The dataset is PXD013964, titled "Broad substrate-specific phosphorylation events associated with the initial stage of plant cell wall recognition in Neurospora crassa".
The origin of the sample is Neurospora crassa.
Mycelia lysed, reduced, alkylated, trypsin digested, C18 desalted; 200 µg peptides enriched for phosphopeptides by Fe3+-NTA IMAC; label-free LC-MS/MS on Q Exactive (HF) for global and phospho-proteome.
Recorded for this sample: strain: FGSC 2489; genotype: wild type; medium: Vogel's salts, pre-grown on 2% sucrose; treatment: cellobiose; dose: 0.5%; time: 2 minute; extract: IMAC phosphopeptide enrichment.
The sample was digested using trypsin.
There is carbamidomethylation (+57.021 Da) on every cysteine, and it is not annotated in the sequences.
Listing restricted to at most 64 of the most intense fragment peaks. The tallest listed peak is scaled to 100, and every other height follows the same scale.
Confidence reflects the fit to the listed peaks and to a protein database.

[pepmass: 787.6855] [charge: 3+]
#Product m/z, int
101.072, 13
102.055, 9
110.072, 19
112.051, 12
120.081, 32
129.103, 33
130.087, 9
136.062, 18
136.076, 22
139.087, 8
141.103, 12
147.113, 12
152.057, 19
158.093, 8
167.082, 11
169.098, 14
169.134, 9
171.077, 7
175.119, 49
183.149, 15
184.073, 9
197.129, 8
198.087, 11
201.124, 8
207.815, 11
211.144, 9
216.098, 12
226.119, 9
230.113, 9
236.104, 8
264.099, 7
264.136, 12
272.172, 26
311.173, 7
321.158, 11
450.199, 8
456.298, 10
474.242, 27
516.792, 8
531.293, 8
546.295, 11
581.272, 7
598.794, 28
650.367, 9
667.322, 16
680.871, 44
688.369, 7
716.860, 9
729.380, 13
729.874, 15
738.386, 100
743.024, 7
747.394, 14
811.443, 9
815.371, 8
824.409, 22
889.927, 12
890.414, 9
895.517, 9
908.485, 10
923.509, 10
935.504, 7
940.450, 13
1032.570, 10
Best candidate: QSS[+79.9663]VTMSQVHPQRPEDGNQR, probability 75%; QS[+79.9663]SVTMSQVHPQRPEDGNQR, probability 25%
Localization is not certain.
Protein: TORC1 growth control complex subunit Kog1 (NCU00621, Q7SI31)
Residues: 55-74
Species: Neurospora crassa
Measured neutral mass: 2360.035 Da
Ion assignments, assuming the first: 175.12 [y1 +R]; 474.24 [y4 +GNQ]; 815.37 [y7 +PED]; 598.79 [y10++ +PQR]; 667.32 [y11++ +H]; 716.86 [y12++ +V]; 824.41 [y14++ +SQ]; 889.93 [y15++ +M]; 940.45 [y16++ +T]; 216.10 [b2 +QS]; 158.09 [y1-NH3]; 198.09 [b2-H2O]; 101.07 [a1]; 102.06 [E immonium]; 110.07 [H immonium]